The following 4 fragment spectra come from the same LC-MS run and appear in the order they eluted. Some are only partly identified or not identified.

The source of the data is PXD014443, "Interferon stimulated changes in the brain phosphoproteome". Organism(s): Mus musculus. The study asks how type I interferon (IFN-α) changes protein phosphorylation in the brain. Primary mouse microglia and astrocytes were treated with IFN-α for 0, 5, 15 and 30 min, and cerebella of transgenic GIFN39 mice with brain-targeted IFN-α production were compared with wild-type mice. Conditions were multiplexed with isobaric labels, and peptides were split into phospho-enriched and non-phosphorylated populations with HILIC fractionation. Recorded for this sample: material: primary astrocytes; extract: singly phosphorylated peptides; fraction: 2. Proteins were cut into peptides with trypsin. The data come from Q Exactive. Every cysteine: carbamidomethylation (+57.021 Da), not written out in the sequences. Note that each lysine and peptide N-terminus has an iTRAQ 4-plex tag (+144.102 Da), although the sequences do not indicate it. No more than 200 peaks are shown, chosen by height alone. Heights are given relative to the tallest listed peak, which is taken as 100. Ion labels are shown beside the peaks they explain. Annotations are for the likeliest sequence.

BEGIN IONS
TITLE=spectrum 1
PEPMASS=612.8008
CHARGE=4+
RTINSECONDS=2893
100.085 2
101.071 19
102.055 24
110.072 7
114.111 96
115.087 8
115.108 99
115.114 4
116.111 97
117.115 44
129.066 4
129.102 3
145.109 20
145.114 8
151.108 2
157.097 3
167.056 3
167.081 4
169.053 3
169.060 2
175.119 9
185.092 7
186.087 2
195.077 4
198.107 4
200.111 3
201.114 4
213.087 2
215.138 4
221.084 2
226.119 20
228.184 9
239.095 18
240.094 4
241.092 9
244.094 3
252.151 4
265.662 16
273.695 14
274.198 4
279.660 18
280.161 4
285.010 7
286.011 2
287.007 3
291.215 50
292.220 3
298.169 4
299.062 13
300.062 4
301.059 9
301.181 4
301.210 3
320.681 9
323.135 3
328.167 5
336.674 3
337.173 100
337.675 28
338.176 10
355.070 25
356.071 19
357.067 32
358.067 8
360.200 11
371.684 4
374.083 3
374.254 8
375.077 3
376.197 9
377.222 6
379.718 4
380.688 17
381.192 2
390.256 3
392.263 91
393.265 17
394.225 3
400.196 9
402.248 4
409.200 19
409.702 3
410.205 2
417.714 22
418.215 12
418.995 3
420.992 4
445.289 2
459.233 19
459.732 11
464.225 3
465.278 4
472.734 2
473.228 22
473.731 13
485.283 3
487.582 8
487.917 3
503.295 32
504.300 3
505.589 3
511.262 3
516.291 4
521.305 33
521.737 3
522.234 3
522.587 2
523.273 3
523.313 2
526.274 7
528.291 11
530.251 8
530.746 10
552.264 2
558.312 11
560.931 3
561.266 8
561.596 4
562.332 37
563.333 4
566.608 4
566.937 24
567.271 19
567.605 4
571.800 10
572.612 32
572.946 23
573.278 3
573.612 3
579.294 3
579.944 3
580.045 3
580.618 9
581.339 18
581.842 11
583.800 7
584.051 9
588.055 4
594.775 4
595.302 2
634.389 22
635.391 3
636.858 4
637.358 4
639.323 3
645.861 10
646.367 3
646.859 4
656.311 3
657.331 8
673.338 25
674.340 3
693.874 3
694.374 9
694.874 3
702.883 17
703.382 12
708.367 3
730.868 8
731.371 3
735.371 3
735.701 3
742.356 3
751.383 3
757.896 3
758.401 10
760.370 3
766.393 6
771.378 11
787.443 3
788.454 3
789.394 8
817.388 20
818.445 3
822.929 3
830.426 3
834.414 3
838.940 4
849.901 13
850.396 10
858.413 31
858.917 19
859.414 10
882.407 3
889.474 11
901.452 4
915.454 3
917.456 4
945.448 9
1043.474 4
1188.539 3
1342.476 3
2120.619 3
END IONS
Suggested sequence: unidentified

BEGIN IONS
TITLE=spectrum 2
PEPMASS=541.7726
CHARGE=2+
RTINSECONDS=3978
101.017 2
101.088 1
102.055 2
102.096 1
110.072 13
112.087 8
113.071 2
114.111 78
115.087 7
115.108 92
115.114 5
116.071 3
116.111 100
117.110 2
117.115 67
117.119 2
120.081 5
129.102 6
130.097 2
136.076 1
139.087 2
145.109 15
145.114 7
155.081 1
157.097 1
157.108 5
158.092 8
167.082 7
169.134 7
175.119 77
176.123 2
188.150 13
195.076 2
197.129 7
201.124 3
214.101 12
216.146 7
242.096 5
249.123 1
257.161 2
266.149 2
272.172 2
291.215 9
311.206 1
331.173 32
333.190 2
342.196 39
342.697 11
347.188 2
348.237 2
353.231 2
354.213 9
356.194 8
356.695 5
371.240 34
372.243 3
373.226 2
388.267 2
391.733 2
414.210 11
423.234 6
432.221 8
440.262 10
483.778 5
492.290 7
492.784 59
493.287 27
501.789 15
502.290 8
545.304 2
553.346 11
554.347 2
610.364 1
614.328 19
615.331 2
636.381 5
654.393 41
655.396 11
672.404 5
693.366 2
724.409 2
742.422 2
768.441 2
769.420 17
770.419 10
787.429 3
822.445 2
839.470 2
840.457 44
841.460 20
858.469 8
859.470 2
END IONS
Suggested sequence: unknown

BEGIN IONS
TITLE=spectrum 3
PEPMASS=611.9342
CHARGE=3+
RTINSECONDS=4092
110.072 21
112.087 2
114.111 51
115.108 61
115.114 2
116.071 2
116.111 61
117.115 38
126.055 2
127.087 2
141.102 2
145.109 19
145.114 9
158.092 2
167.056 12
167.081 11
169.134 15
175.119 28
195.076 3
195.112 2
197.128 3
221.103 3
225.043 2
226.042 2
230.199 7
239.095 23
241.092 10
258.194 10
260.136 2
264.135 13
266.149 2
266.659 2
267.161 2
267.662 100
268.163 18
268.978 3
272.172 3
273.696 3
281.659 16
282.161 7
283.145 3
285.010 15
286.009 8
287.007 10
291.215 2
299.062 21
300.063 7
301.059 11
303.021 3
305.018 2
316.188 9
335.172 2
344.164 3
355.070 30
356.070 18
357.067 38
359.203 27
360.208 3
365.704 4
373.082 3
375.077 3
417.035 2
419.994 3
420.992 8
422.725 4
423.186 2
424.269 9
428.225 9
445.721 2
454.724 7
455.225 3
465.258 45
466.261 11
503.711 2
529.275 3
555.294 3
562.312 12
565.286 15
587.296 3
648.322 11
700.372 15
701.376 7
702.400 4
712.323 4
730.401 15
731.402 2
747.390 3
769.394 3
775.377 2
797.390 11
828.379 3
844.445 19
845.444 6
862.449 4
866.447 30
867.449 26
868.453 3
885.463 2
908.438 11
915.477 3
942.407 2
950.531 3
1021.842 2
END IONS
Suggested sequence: no confident match

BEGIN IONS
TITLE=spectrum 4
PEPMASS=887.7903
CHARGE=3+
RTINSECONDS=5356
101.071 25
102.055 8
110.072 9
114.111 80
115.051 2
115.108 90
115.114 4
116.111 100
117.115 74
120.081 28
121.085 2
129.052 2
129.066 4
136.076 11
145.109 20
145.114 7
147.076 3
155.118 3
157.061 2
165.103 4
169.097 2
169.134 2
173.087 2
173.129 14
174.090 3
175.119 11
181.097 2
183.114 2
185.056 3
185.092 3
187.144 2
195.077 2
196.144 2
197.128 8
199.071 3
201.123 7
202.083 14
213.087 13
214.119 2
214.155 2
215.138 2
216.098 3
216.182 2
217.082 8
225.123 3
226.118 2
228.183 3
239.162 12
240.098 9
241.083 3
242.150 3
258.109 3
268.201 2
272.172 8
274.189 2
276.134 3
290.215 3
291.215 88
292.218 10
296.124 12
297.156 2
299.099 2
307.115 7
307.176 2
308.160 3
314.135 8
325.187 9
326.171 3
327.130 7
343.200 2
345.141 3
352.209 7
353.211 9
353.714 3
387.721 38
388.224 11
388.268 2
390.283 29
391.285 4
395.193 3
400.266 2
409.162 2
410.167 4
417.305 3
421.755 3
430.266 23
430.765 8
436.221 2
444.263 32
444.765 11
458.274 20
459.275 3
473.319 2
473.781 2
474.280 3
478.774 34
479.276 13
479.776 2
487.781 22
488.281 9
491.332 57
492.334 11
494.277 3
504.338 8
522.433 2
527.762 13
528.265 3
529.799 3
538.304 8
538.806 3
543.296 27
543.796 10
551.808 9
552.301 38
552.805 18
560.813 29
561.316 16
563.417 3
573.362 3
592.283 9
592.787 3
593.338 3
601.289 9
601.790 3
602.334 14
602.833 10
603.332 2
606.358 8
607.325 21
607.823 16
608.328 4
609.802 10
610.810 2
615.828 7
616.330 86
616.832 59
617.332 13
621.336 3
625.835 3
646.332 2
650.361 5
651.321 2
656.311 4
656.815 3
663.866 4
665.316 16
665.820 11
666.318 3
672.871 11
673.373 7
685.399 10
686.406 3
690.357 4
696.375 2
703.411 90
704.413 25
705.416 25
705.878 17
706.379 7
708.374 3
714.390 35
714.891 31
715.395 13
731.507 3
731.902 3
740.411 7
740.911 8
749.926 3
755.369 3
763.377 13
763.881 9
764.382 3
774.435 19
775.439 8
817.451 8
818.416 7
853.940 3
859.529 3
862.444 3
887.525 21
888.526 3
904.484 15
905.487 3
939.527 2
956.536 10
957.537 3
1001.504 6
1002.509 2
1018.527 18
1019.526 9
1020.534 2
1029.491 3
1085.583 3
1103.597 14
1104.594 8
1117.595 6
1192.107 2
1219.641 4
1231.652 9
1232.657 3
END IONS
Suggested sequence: unidentified